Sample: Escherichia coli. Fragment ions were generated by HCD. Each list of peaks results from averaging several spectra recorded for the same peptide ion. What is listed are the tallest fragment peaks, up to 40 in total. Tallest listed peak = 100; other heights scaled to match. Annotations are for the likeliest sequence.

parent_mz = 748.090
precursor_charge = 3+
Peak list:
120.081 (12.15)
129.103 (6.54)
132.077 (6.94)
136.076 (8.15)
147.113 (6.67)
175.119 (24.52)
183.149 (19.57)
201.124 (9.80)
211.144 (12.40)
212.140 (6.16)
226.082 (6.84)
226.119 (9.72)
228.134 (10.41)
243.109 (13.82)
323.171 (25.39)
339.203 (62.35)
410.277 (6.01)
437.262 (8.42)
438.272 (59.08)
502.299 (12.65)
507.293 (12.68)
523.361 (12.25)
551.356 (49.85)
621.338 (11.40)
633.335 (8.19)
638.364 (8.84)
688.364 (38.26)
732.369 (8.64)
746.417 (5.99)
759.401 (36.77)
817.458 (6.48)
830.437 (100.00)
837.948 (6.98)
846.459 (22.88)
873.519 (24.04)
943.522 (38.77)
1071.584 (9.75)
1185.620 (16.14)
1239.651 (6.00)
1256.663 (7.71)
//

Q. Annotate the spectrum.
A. 830.437 y8+, 339.203 b3+, 438.272 b4+, 551.356 b5+, 943.522 y9+, 688.364 y6+, 759.401 y7+, 323.171 int PPQ, 175.119 y1+, 873.519 b8+, 846.459 y16++, 183.149 a2+, 1185.620 y11+, 243.109 int NQ, 507.293 int PPQLA, 502.299 y4+, 211.144 b2+, 523.361 a5+, 621.338 int PPQLAN, 228.134 int QV, 1071.584 y10+, 226.119 int PQ, 1256.663 y12+, 837.948 y16-NH3++, 410.277 a4+

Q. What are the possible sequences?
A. PIQVLPPQLANQIAAGEVVER
Match probability: 0.99
Could also be: n/a